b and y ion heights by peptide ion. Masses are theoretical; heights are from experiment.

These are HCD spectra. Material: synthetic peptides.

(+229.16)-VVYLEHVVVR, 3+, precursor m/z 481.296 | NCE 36
175.12[31] [y1]  274.19[9] [y2]  305.20[42] [y5(2+)]  329.24[26] [b1]  369.72[2] [y6(2+)]
373.26[52] [y3]  426.26[4] [y7(2+)]  428.31[65] [b2]  472.32[81] [y4]  485.78[28] [b6(2+)]
535.32[5] [b7(2+)]  591.37[100] [b3]  609.38[47] [y5]  704.45[38] [b4]  738.43[27] [y6]
833.50[63] [b5]  851.51[7] [y7]  1014.57[5] [y8]  1113.64[2] [y9]

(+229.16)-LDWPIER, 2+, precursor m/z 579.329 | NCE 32
175.12[49] [y1]  304.16[2] [y2]  343.25[10] [b1]  458.28[98] [b2]  514.30[10] [y4]
644.36[33] [b3]  700.38[100] [y5]  741.41[5] [b4]  815.40[11] [y6]  854.50[16] [b5]
983.54[22] [b6]

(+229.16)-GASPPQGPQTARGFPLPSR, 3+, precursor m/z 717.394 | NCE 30
175.12[56] [y1]  287.19[11] [b1]  358.23[22] [b2]  359.20[17] [y3]  445.26[61] [b3]
569.34[22] [y5]  663.87[6] [y12(2+)]  689.38[17] [b12(2+)]  692.38[11] [y13(2+)]  716.41[6] [y6]
767.42[33] [b6]  773.43[28] [y7]  791.42[33] [b14(2+)]  804.93[11] [y15(2+)]  824.45[22] [b7]
839.95[6] [b15(2+)]  853.46[72] [y16(2+)]  896.49[83] [b16(2+)]  896.98[100] [y17(2+)]  932.49[17] [y18(2+)]
988.53[56] [b18(2+)]

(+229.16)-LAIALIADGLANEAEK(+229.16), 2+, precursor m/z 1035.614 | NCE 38
343.25[50] [b1]  376.28[47] [y1]  414.29[97] [b2]  505.32[21] [y2]  527.38[76] [b3]
576.36[29] [y3]  598.41[100] [b4]  705.40[12] [y4]  711.50[76] [b5]  819.44[20] [y5]
824.58[35] [b6]  890.48[21] [y6]  895.62[12] [b7]  1003.56[5] [y7]  1010.64[21] [b8]
1060.58[43] [y8]  1067.67[9] [b9]  1175.61[14] [y9]  1180.75[5] [b10]  1246.65[30] [y10]
1251.79[4] [b11]  1359.73[16] [y11]  1472.82[9] [y12]  1494.87[3] [b13]  1543.85[11] [y13]
1656.94[3] [y14]  1727.97[3] [y15]

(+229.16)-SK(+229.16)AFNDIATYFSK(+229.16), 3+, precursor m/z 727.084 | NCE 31
337.73[2] [b2(2+)]  373.25[2] [b3(2+)]  376.28[9] [y1]  446.79[4] [b4(2+)]  463.31[26] [y2]
503.81[6] [b5(2+)]  561.32[100] [b6(2+)]  610.38[37] [y3]  617.86[42] [b7(2+)]  653.38[51] [b8(2+)]
703.91[36] [b9(2+)]  773.44[24] [y4]  785.44[14] [b10(2+)]  858.97[8] [b11(2+)]  874.49[28] [y5]
902.49[3] [b12(2+)]  932.02[1] [y12(2+)]  945.52[26] [y6]  1006.61[1] [b5]  1058.61[17] [y7]
1121.64[4] [b6]  1173.64[2] [y8]  1234.72[3] [b7]  1287.68[2] [y9]  1305.76[3] [b8]
1406.80[1] [b9]

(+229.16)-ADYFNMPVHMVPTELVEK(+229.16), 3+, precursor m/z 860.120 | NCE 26
376.28[20] [y1]  652.82[40] [b9(2+)]  706.39[10] [y10(2+)]  718.34[50] [b10(2+)]  767.87[100] [b11(2+)]
1044.61[70] [y7]  1143.68[10] [y8]

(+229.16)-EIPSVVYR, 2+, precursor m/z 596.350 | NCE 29
175.12[76] [y1]  338.18[9] [y2]  359.21[65] [b1]  472.30[85] [b2]  656.38[18] [b4]
720.40[100] [y6]  755.45[67] [b5]  833.49[54] [y7]  854.52[91] [b6]  1017.58[49] [b7]

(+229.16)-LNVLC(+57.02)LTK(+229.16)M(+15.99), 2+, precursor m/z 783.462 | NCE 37
343.25[88] [b1]  457.30[100] [b2]  523.31[9] [y2]  556.37[81] [b3]  624.36[11] [y3]
669.45[63] [b4]  700.94[64] [b8(2+)]  737.44[8] [y4]  829.48[41] [b5]  897.47[10] [y5]
942.56[24] [b6]  1010.56[8] [y6]  1043.61[21] [b7]  1109.63[2] [y7]  1223.67[4] [y8]

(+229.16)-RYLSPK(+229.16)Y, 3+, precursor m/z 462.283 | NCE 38
182.08[20] [y1]  193.64[26] [b1(2+)]  275.17[15] [b2(2+)]  318.70[25] [y3(2+)]  331.71[11] [b3(2+)]
375.23[23] [b4(2+)]  423.76[6] [b5(2+)]  539.34[55] [y2]  549.33[10] [b2]  602.38[6] [b6(2+)]
636.39[100] [y3]  662.42[5] [b3]  723.42[26] [y4]  749.45[11] [b4]  836.51[4] [y5]
846.50[7] [b5]

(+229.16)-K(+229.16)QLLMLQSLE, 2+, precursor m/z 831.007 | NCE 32
148.06[5] [y1]  261.14[6] [y2]  348.18[3] [y3]  476.24[4] [y4]  536.85[60] [b5(2+)]
587.43[5] [b1]  589.32[1] [y5]  593.39[58] [b6(2+)]  657.42[100] [b7(2+)]  700.94[80] [b8(2+)]
715.49[4] [b2]  757.48[13] [b9(2+)]  828.57[6] [b3]  941.65[10] [b4]  1072.70[12] [b5]
1185.78[10] [b6]  1313.84[3] [b7]

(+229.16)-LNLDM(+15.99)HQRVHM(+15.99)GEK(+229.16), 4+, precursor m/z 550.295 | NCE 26
355.19[26] [y4(2+)]  376.28[15] [y1]  423.72[7] [y5(2+)]  456.25[11] [y9(3+)]  457.30[4] [b2]
485.25[7] [b6(2+)]  497.27[19] [b10(3+)]  505.26[100] [y10(3+)]  562.34[30] [y3]  565.29[4] [b12(3+)]
570.38[4] [b3]  608.30[11] [b13(3+)]  615.33[22] [y8(2+)]  627.33[4] [b8(2+)]  676.87[11] [b9(2+)]
683.86[19] [y9(2+)]  685.41[78] [b4]  709.38[7] [y4]  745.40[30] [b10(2+)]  832.44[7] [b5]

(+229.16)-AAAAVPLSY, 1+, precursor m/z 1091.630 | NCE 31
269.11[1] [y2]  301.21[5] [b1]  372.24[8] [b2]  443.28[23] [b3]  479.25[5] [y4]
514.32[100] [b4]  578.32[1] [y5]  613.39[66] [b5]  823.52[2] [b7]  910.56[1] [b8]

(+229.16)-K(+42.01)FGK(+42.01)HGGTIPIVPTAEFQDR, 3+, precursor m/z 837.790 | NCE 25
175.12[5] [y1]  400.28[3] [b1]  456.27[19] [b5(2+)]  482.23[8] [y8(2+)]  484.78[14] [b6(2+)]
513.29[16] [b7(2+)]  531.76[3] [y9(2+)]  563.81[75] [b8(2+)]  565.27[5] [y4]  620.36[100] [b9(2+)]
636.83[13] [y11(2+)]  668.88[6] [b10(2+)]  694.32[2] [y5]  725.42[23] [b11(2+)]  765.35[2] [y6]
774.47[12] [b4]  774.96[29] [b12(2+)]  866.40[2] [y7]  911.53[5] [b5]  963.45[65] [y8]
968.55[2] [b6]  1062.52[15] [y9]  1126.62[3] [b8]  1175.61[3] [y10]  1239.70[16] [b9]
1272.66[88] [y11]  1385.74[4] [y12]